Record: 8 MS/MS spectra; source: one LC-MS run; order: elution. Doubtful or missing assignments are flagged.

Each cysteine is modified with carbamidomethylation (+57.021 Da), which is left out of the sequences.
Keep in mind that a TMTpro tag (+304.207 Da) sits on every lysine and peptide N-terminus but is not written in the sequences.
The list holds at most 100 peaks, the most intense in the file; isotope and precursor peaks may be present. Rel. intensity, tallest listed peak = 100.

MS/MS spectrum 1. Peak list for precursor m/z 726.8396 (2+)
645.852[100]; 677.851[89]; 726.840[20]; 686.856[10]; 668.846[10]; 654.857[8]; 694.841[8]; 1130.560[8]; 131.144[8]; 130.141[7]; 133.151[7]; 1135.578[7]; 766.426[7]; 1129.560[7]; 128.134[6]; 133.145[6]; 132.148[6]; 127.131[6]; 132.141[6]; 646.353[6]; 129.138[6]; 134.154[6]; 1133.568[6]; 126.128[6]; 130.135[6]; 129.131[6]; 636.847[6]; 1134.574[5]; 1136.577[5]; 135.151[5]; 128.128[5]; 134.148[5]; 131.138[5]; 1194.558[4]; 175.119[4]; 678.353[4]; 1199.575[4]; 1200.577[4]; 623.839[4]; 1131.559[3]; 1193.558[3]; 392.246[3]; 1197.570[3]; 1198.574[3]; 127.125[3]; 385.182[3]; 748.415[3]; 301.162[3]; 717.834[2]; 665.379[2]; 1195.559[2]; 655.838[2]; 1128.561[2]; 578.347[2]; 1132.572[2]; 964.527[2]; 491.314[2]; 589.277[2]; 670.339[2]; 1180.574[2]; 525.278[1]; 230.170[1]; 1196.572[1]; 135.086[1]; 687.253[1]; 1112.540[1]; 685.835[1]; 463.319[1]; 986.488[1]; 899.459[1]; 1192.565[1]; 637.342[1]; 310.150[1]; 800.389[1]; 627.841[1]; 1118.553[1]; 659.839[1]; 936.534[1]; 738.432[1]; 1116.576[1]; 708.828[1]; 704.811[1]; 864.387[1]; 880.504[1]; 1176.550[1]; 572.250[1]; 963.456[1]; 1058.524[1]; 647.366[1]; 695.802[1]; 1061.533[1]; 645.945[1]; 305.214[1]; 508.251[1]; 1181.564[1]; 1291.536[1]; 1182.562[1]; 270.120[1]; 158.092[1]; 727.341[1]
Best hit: SVSSTPTM[Oxidation]S[Phospho]R
Confidence in the match: very likely, 85%
Error: -0.4 ppm; Intensity explained: 51%; Measured neutral mass: 1451.665 Da; Residues the ladder does not order: P6-T7, M8-S9
Peak identities:
| m/z | ion |
|---|---|
| 126.128 | reporter ion |
| 127.125 | reporter ion |
| 127.131 | reporter ion |
| 128.128 | reporter ion |
| 128.134 | reporter ion |
| 129.131 | reporter ion |
| 129.138 | reporter ion |
| 130.135 | reporter ion |
| 130.141 | reporter ion |
| 131.138 | reporter ion |
| 131.144 | reporter ion |
| 132.141 | reporter ion |
| 132.148 | reporter ion |
| 133.145 | reporter ion |
| 133.151 | reporter ion |
| 134.148 | reporter ion |
| 134.154 | reporter ion |
| 135.151 | reporter ion |
| 158.092 | y1-NH3 |
| 175.119 | y1 |
| 305.214 | cleaved tag |
| 392.246 | b1 |
| 463.319 | a2 |
| 491.314 | b2 |
| 578.347 | b3 |
| 589.277 | y5-H3PO4 |
| 647.366 | b4-H2O |
| 665.379 | b4 |
| 677.851 | parent-H3PO4^2 |
| 678.353 | parent-H3PO4^2 M+1 |
| 687.253 | y5 |
| 694.841 | parent-CH4SO^2 |
| 717.834 | parent-H2O^2 |
| 726.840 | parent^2 |
| 727.341 | parent^2 M+1 |
| 738.432 | a5 |
| 748.415 | b5-H2O |
| 766.426 | b5 |
| 864.387 | y8-H3PO4 |
| 936.534 | a7 |
| 963.456 | y9-H3PO4 |
| 964.527 | b7 |
| 1180.574 | b9-H3PO4 |

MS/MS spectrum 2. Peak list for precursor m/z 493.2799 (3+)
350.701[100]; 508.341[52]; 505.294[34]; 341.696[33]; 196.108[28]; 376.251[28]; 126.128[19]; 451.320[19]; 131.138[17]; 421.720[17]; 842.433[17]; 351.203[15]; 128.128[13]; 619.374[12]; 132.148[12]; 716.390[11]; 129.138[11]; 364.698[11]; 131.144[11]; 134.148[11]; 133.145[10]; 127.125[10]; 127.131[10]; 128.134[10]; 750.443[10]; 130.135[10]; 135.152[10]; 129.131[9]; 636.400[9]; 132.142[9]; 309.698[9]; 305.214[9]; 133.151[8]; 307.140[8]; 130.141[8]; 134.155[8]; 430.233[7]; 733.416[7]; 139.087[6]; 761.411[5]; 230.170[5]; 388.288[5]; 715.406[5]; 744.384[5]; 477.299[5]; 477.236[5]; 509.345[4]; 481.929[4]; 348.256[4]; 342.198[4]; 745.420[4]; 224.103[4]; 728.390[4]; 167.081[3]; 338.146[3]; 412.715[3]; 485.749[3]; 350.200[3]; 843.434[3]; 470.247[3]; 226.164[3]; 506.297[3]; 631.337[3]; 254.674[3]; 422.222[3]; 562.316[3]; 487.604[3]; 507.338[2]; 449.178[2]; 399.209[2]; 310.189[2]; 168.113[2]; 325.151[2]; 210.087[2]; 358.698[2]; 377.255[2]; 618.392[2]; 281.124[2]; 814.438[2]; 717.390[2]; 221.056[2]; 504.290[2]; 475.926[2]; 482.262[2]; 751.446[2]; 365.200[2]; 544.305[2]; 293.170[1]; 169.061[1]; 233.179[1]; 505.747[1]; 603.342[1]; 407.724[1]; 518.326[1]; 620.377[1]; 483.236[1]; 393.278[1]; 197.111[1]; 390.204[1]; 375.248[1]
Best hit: AEGS[Dehydrated]PNQGK
Confidence in the match: very likely, 85%
Error: -0.2 ppm; Intensity explained: 57%; Measured neutral mass: 1476.818 Da; Residues the ladder does not order: none
Peak identities:
| m/z | ion |
|---|---|
| 126.128 | reporter ion |
| 127.125 | reporter ion |
| 127.131 | reporter ion |
| 128.128 | reporter ion |
| 128.134 | reporter ion |
| 129.131 | reporter ion |
| 129.138 | reporter ion |
| 130.135 | reporter ion |
| 130.141 | reporter ion |
| 131.138 | reporter ion |
| 131.144 | reporter ion |
| 132.142 | reporter ion |
| 132.148 | reporter ion |
| 133.145 | reporter ion |
| 133.151 | reporter ion |
| 134.148 | reporter ion |
| 134.155 | reporter ion |
| 135.152 | reporter ion |
| 224.103 | internal GS[Dehydrated]P |
| 226.164 | y1^2 |
| 254.674 | y2^2 |
| 281.124 | internal S[Dehydrated]PN |
| 305.214 | cleaved tag |
| 310.189 | y3-NH3^2 |
| 338.146 | internal GS[Dehydrated]PN |
| 348.256 | a1 |
| 376.251 | b1 |
| 377.255 | b1 M+1 |
| 451.320 | y1 |
| 477.299 | a2 |
| 487.604 | parent-NH3^3 |
| 505.294 | b2 |
| 506.297 | b2 M+1 |
| 508.341 | y2 |
| 509.345 | y2 M+1 |
| 544.305 | b3-H2O |
| 562.316 | b3 |
| 603.342 | a4 |
| 618.392 | y3-H2O |
| 619.374 | y3-NH3 |
| 620.377 | y3-NH3 M+1 |
| 631.337 | b4 |
| 636.400 | y3 |
| 728.390 | b5 |
| 733.416 | y4-NH3 |
| 750.443 | y4 |
| 751.446 | y4 M+1 |
| 814.438 | a6 |
| 842.433 | b6 |
| 843.434 | b6 M+1 |

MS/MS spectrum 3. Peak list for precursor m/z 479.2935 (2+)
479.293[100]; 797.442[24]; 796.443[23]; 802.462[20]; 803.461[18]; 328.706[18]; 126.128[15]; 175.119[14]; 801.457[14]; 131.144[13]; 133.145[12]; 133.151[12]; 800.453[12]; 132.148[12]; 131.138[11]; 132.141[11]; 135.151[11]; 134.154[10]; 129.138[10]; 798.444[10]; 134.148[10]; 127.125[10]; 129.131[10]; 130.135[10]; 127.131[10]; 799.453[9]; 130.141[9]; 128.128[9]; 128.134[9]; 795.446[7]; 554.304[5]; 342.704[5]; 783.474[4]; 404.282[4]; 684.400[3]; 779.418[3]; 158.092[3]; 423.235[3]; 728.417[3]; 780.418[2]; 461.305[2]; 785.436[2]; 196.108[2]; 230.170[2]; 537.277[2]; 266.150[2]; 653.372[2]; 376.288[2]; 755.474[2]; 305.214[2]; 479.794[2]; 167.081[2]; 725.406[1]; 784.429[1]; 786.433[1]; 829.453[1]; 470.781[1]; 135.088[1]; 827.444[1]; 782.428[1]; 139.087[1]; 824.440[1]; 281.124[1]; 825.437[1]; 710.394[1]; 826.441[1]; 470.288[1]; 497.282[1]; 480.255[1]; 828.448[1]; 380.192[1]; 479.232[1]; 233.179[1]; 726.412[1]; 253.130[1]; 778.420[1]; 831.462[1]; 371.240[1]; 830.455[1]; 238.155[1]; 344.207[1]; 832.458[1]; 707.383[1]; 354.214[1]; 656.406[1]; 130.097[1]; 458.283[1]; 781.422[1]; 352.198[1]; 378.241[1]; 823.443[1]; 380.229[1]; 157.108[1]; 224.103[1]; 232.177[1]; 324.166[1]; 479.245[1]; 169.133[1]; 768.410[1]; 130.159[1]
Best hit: VGGS[Dehydrated]PVR
Confidence in the match: very likely, 90%
Error: -0.4 ppm; Intensity explained: 62%; Measured neutral mass: 956.572 Da; Residues the ladder does not order: G3-S4
Peak identities:
| m/z | ion |
|---|---|
| 126.128 | reporter ion |
| 127.125 | reporter ion |
| 127.131 | reporter ion |
| 128.128 | reporter ion |
| 128.134 | reporter ion |
| 129.131 | reporter ion |
| 129.138 | reporter ion |
| 130.135 | reporter ion |
| 130.141 | reporter ion |
| 131.138 | reporter ion |
| 131.144 | reporter ion |
| 132.141 | reporter ion |
| 132.148 | reporter ion |
| 133.145 | reporter ion |
| 133.151 | reporter ion |
| 134.148 | reporter ion |
| 134.154 | reporter ion |
| 135.151 | reporter ion |
| 157.108 | y1-H2O |
| 158.092 | y1-NH3 |
| 175.119 | y1 |
| 224.103 | internal GS[Dehydrated]P |
| 266.150 | internal S[Dehydrated]PV |
| 281.124 | internal GGS[Dehydrated]P |
| 305.214 | cleaved tag |
| 354.214 | y3-NH3 |
| 371.240 | y3 |
| 376.288 | a1 |
| 404.282 | b1 |
| 423.235 | y4-NH3 |
| 461.305 | b2 |
| 470.288 | parent-H2O^2 |
| 470.781 | parent-NH3^2 |
| 479.293 | parent^2 |
| 479.794 | parent^2 M+1 |
| 497.282 | y5 |
| 537.277 | y6-NH3 |
| 554.304 | y6 |
| 656.406 | a5 |
| 684.400 | b5 |
| 755.474 | a6 |
| 783.474 | b6 |

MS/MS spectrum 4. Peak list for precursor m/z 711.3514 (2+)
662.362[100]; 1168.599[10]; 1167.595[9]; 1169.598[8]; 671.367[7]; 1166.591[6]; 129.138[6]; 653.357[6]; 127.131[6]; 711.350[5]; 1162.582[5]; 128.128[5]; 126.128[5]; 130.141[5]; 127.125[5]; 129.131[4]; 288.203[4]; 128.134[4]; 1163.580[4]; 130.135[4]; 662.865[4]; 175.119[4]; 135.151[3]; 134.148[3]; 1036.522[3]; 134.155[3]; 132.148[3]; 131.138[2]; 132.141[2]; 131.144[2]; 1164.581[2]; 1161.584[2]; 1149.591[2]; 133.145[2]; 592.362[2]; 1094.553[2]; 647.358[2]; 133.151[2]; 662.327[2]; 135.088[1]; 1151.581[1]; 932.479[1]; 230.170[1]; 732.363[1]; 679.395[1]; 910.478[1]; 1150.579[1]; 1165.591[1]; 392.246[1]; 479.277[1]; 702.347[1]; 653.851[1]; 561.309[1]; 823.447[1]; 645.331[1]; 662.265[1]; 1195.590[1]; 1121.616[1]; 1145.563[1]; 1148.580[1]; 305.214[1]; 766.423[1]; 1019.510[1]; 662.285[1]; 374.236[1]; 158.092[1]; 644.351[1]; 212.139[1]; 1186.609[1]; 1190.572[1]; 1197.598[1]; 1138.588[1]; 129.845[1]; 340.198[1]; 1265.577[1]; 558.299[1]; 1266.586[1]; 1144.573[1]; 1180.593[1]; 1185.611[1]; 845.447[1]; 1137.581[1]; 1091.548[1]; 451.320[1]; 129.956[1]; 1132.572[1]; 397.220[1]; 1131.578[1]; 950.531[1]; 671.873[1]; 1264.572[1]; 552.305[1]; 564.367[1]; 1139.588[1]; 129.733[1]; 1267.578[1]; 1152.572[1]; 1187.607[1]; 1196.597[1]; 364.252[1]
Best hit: SSISSGSGS[Phospho]LR
Confidence in the match: very likely, 85%
Error: -0.1 ppm; Intensity explained: 68%; Measured neutral mass: 1420.688 Da; Residues the ladder does not order: G8-S9
Peak identities:
| m/z | ion |
|---|---|
| 126.128 | reporter ion |
| 127.125 | reporter ion |
| 127.131 | reporter ion |
| 128.128 | reporter ion |
| 128.134 | reporter ion |
| 129.131 | reporter ion |
| 129.138 | reporter ion |
| 130.135 | reporter ion |
| 130.141 | reporter ion |
| 131.138 | reporter ion |
| 131.144 | reporter ion |
| 132.141 | reporter ion |
| 132.148 | reporter ion |
| 133.145 | reporter ion |
| 133.151 | reporter ion |
| 134.148 | reporter ion |
| 134.155 | reporter ion |
| 135.151 | reporter ion |
| 158.092 | y1-NH3 |
| 175.119 | y1 |
| 288.203 | y2 |
| 305.214 | cleaved tag |
| 364.252 | a1 |
| 392.246 | b1 |
| 479.277 | b2 |
| 558.299 | y6-H3PO4 |
| 564.367 | a3 |
| 592.362 | b3 |
| 645.331 | y7-H3PO4 |
| 662.362 | parent-H3PO4^2 |
| 662.865 | parent-H3PO4^2 M+1 |
| 679.395 | b4 |
| 702.347 | parent-H2O^2 |
| 711.350 | parent^2 |
| 732.363 | y8-H3PO4 |
| 766.423 | b5 |
| 823.447 | b6 |
| 845.447 | y9-H3PO4 |
| 910.478 | b7 |
| 932.479 | y10-H3PO4 |
| 1036.522 | b9-H3PO4 |

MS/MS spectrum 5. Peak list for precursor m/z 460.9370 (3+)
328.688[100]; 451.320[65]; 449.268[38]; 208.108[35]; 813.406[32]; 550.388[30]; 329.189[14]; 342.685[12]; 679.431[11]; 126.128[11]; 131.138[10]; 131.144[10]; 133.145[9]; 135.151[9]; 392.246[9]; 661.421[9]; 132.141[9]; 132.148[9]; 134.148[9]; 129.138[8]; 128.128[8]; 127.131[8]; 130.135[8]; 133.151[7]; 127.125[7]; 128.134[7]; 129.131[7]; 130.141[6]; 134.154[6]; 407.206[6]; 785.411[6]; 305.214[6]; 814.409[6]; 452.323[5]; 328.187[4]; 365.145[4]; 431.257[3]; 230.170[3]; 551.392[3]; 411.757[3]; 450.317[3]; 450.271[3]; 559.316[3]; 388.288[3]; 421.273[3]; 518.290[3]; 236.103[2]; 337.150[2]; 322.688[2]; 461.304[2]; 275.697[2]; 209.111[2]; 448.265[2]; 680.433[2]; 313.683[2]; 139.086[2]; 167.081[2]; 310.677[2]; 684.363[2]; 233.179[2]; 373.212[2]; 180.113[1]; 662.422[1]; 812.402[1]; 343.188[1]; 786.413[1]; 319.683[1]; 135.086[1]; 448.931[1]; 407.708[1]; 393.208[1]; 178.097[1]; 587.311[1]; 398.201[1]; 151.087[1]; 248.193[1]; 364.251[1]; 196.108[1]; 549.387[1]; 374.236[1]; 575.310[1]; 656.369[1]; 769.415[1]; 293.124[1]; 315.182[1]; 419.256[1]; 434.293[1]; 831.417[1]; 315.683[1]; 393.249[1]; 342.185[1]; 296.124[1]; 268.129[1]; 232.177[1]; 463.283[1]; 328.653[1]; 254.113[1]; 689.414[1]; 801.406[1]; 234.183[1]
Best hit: SGS[Dehydrated]SPEVK
Confidence in the match: toss-up, 55%
Lower-ranked matches: SGSS[Dehydrated]PEVK (long shot, 35%)
Measured neutral mass: 1379.789 Da
Peak identities (top candidate):
| m/z | ion |
|---|---|
| 126.128 | reporter ion |
| 127.125 | reporter ion |
| 127.131 | reporter ion |
| 128.128 | reporter ion |
| 128.134 | reporter ion |
| 129.131 | reporter ion |
| 129.138 | reporter ion |
| 130.135 | reporter ion |
| 130.141 | reporter ion |
| 131.138 | reporter ion |
| 131.144 | reporter ion |
| 132.141 | reporter ion |
| 132.148 | reporter ion |
| 133.145 | reporter ion |
| 133.151 | reporter ion |
| 134.148 | reporter ion |
| 134.154 | reporter ion |
| 135.151 | reporter ion |
| 236.103 | internal S[Dehydrated]SP-H2O |
| 254.113 | internal S[Dehydrated]SP |
| 275.697 | y2^2 |
| 305.214 | cleaved tag |
| 364.251 | a1 |
| 392.246 | b1 |
| 393.249 | b1 M+1 |
| 421.273 | a2 |
| 431.257 | b2-H2O |
| 434.293 | y1-NH3 |
| 449.268 | b2 |
| 450.271 | b2 M+1 |
| 451.320 | y1 |
| 452.323 | y1 M+1 |
| 518.290 | b3 |
| 550.388 | y2 |
| 551.392 | y2 M+1 |
| 587.311 | b4-H2O |
| 661.421 | y3-H2O |
| 662.422 | y3-H2O M+1 |
| 679.431 | y3 |
| 680.433 | y3 M+1 |
| 684.363 | b5-H2O |
| 813.406 | b6-H2O |
| 814.409 | b6-H2O M+1 |
| 831.417 | b6 |

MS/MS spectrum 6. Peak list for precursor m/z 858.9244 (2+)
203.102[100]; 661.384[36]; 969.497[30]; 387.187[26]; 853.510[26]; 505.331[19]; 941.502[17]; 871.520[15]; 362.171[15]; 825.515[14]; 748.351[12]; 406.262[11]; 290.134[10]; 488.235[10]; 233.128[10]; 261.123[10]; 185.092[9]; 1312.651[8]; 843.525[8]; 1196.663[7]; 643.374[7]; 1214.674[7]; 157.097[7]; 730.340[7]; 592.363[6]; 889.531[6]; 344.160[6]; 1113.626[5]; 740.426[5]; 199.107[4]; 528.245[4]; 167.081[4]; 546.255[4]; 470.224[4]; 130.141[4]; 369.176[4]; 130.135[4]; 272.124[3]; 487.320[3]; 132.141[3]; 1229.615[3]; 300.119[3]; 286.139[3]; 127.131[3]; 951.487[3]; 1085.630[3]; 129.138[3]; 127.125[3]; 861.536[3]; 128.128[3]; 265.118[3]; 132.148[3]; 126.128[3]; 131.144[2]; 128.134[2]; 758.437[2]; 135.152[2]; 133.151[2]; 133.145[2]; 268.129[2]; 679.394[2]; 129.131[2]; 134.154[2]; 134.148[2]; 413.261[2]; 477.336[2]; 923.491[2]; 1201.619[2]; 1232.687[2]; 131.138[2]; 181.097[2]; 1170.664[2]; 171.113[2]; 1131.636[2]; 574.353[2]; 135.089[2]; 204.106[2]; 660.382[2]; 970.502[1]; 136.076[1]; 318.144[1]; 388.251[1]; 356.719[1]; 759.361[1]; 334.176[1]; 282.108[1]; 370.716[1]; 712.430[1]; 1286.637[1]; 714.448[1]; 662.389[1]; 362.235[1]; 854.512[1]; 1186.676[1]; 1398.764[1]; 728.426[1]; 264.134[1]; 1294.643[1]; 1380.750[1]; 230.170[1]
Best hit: TVSS[Phospho]PIPYTPSPS
Confidence in the match: near certain, 98%
Error: -0.1 ppm; Intensity explained: 77%; Measured neutral mass: 1715.834 Da; Residues the ladder does not order: P5-I6, P7-Y8, P12-S13
Peak identities:
| m/z | ion |
|---|---|
| 126.128 | reporter ion |
| 127.125 | reporter ion |
| 127.131 | reporter ion |
| 128.128 | reporter ion |
| 128.134 | reporter ion |
| 129.131 | reporter ion |
| 129.138 | reporter ion |
| 130.135 | reporter ion |
| 130.141 | reporter ion |
| 131.138 | reporter ion |
| 131.144 | reporter ion |
| 132.141 | reporter ion |
| 132.148 | reporter ion |
| 133.145 | reporter ion |
| 133.151 | reporter ion |
| 134.148 | reporter ion |
| 134.154 | reporter ion |
| 135.152 | reporter ion |
| 136.076 | immonium Y |
| 171.113 | internal TP-CO |
| 181.097 | internal TP-H2O |
| 185.092 | y2-H2O |
| 199.107 | internal TP |
| 203.102 | y2 |
| 204.106 | y2 M+1 |
| 233.128 | internal PY-CO |
| 261.123 | internal PY |
| 265.118 | internal YT |
| 268.129 | internal TPS-H2O |
| 272.124 | y3-H2O |
| 286.139 | internal TPS |
| 290.134 | y3 |
| 344.160 | internal PYT-H2O |
| 362.171 | internal PYT |
| 369.176 | y4-H2O |
| 387.187 | y4 |
| 406.262 | b1 |
| 470.224 | y5-H2O |
| 477.336 | a2 |
| 487.320 | b2-H2O |
| 488.235 | y5 |
| 505.331 | b2 |
| 546.255 | internal PYTPS |
| 574.353 | b3-H2O |
| 592.363 | b3 |
| 661.384 | b4-H3PO4 |
| 662.389 | b4-H3PO4 M+1 |
| 730.340 | y7-H2O |
| 748.351 | y7 |
| 758.437 | b5-H3PO4 |
| 759.361 | b4 |
| 871.520 | b6-H3PO4 |
| 941.502 | a6 |
| 951.487 | b6-H2O |
| 969.497 | b6 |
| 970.502 | b6 M+1 |
| 1131.636 | b8-H3PO4 |
| 1201.619 | a8 |
| 1229.615 | b8 |
| 1232.687 | b9-H3PO4 |
| 1312.651 | b9-H2O |

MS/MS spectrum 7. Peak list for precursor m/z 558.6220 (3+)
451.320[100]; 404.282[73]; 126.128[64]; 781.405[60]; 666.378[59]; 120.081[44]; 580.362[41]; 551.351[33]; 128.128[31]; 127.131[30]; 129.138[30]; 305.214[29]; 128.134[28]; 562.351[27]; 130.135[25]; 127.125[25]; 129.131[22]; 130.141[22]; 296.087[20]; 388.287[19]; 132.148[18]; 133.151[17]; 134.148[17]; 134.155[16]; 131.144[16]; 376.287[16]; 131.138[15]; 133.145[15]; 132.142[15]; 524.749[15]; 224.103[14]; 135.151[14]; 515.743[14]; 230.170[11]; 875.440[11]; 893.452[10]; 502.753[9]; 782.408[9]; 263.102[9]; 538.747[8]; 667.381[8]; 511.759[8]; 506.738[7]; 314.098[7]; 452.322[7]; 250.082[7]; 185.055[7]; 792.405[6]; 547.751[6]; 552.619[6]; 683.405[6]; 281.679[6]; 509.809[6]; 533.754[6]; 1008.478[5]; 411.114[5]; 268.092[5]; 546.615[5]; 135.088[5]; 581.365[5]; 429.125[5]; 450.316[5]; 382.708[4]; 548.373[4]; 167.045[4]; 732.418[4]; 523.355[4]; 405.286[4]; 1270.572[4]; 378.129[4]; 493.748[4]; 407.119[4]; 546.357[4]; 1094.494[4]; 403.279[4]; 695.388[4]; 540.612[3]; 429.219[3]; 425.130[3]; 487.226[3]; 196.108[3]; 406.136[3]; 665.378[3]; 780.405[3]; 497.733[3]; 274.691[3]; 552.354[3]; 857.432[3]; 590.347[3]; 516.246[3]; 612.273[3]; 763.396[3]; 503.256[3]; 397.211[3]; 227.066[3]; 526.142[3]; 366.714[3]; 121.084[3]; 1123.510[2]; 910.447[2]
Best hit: VFDDES[Dehydrated]DEK
Confidence in the match: very likely, 90%
Error: +0.0 ppm; Intensity explained: 81%; Measured neutral mass: 1672.844 Da; Residues the ladder does not order: none
Peak identities:
| m/z | ion |
|---|---|
| 120.081 | immonium F |
| 121.084 | immonium F M+1 |
| 126.128 | reporter ion |
| 127.125 | reporter ion |
| 127.131 | reporter ion |
| 128.128 | reporter ion |
| 128.134 | reporter ion |
| 129.131 | reporter ion |
| 129.138 | reporter ion |
| 130.135 | reporter ion |
| 130.141 | reporter ion |
| 131.138 | reporter ion |
| 131.144 | reporter ion |
| 132.142 | reporter ion |
| 132.148 | reporter ion |
| 133.145 | reporter ion |
| 133.151 | reporter ion |
| 134.148 | reporter ion |
| 134.155 | reporter ion |
| 135.151 | reporter ion |
| 167.045 | internal S[Dehydrated]D-H2O |
| 185.055 | internal S[Dehydrated]D |
| 263.102 | internal FD |
| 281.679 | y2-H2O^2 |
| 296.087 | internal DES[Dehydrated]-H2O |
| 305.214 | cleaved tag |
| 314.098 | internal DES[Dehydrated] |
| 376.287 | a1 |
| 378.129 | internal FDD |
| 382.708 | y4^2 |
| 404.282 | b1 |
| 405.286 | b1 M+1 |
| 429.125 | internal DDES[Dehydrated] |
| 451.320 | y1 |
| 452.322 | y1 M+1 |
| 523.355 | a2 |
| 551.351 | b2 |
| 552.354 | b2 M+1 |
| 552.619 | parent-H2O^3 |
| 562.351 | y2-H2O |
| 580.362 | y2 |
| 581.365 | y2 M+1 |
| 666.378 | b3 |
| 667.381 | b3 M+1 |
| 695.388 | y3 |
| 763.396 | b4-H2O |
| 781.405 | b4 |
| 782.408 | b4 M+1 |
| 875.440 | y5-H2O |
| 893.452 | y5 |
| 910.447 | b5 |
| 1008.478 | y6 |
| 1094.494 | b7 |
| 1123.510 | y7 |
| 1270.572 | y8 |

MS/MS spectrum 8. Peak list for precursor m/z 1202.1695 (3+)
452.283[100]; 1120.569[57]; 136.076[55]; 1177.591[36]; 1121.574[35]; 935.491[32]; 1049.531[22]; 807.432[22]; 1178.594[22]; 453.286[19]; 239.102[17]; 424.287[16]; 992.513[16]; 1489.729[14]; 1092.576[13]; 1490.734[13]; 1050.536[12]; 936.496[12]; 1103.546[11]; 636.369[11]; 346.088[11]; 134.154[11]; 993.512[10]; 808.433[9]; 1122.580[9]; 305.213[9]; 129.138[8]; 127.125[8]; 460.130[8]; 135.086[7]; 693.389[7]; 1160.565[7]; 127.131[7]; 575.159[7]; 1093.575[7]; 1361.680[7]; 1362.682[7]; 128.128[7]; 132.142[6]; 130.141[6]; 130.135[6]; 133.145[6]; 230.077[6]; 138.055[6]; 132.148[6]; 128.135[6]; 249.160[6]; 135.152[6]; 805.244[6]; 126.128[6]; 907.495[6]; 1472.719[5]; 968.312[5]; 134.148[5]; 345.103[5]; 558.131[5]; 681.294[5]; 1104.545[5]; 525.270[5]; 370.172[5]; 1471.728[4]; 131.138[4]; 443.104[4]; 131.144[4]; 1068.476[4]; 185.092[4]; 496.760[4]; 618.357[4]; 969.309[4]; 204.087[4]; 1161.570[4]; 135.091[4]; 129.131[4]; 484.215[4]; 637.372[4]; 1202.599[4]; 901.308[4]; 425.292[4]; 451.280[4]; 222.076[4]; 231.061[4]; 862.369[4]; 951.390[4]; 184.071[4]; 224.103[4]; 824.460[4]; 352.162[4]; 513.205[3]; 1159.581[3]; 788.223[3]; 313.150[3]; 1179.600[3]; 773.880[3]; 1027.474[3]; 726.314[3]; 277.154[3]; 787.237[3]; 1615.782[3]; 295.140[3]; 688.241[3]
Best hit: FPSGNQGGAGPSQGS[Phospho]GGGTGGSVYTEDNDDDLYG
Confidence in the match: toss-up, 45%
Lower-ranked matches: FPSGNQGGAGPSQGSGGGT[Phospho]GGSVYTEDNDDDLYG (long shot, 20%); FPSGNQGGAGPSQGSGGGTGGS[Phospho]VYTEDNDDDLYG (long shot, 15%); FPSGNQGGAGPSQGSGGGTGGSVYT[Phospho]EDNDDDLYG (long shot, 5%)
Measured neutral mass: 3603.487 Da
Peak identities (top candidate):
| m/z | ion |
|---|---|
| 126.128 | reporter ion |
| 127.125 | reporter ion |
| 127.131 | reporter ion |
| 128.128 | reporter ion |
| 128.135 | reporter ion |
| 129.131 | reporter ion |
| 129.138 | reporter ion |
| 130.135 | reporter ion |
| 130.141 | reporter ion |
| 131.138 | reporter ion |
| 131.144 | reporter ion |
| 132.142 | reporter ion |
| 132.148 | reporter ion |
| 133.145 | reporter ion |
| 134.148 | reporter ion |
| 134.154 | reporter ion |
| 135.152 | reporter ion |
| 136.076 | immonium Y |
| 185.092 | internal PS |
| 230.077 | internal DN |
| 231.061 | internal DD |
| 239.102 | y2 |
| 249.160 | internal LY-CO |
| 277.154 | internal LY |
| 295.140 | internal PSQ-H2O |
| 305.213 | cleaved tag |
| 313.150 | internal PSQ |
| 345.103 | internal DND |
| 346.088 | internal DDD |
| 370.172 | internal GPSQ |
| 424.287 | a1 |
| 425.292 | a1 M+1 |
| 452.283 | b1 |
| 453.286 | b1 M+1 |
| 460.130 | internal DNDD |
| 484.215 | internal PSGNQ |
| 618.357 | b3-H2O |
| 636.369 | b3 |
| 637.372 | b3 M+1 |
| 693.389 | b4 |
| 807.432 | b5 |
| 808.433 | b5 M+1 |
| 907.495 | a6 |
| 935.491 | b6 |
| 936.496 | b6 M+1 |
| 992.513 | b7 |
| 993.512 | b7 M+1 |
| 1049.531 | b8 |
| 1050.536 | b8 M+1 |
| 1092.576 | a9 |
| 1093.575 | a9 M+1 |
| 1103.546 | b9-NH3 |
| 1104.545 | b9-NH3 M+1 |
| 1120.569 | b9 |
| 1121.574 | b9 M+1 |
| 1122.580 | b9 M+2 |
| 1159.581 | b10-H2O |
| 1160.565 | b10-NH3 |
| 1161.570 | b10-NH3 M+1 |
| 1177.591 | b10 |
| 1178.594 | b10 M+1 |
| 1179.600 | b10 M+2 |
| 1361.680 | b12 |
| 1362.682 | b12 M+1 |
| 1471.728 | b13-H2O |
| 1472.719 | b13-NH3 |
| 1489.729 | b13 |
| 1490.734 | b13 M+1 |
| 1615.782 | b15-H3PO4 |

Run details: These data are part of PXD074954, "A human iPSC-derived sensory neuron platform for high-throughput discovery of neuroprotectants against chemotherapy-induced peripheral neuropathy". Sample: Homo sapiens. The study builds a human iPSC-derived sensory neuron model of paclitaxel-induced axon degeneration and screens kinase inhibitors for neuroprotection, identifying STE20 kinases (MAP4K4, MINK1, TNIK) as targets. This dataset holds the 24 high-pH reversed-phase fractions of one TMTpro 18plex phosphoproteome multiplex, in which the compared conditions are mixed within each run. Conditions of this sample: run type: fraction series; extract: Fe-NTA phosphopeptide enrichment; fraction: 2. The proteins were cleaved with trypsin. Setup: Orbitrap Ascend, HCD.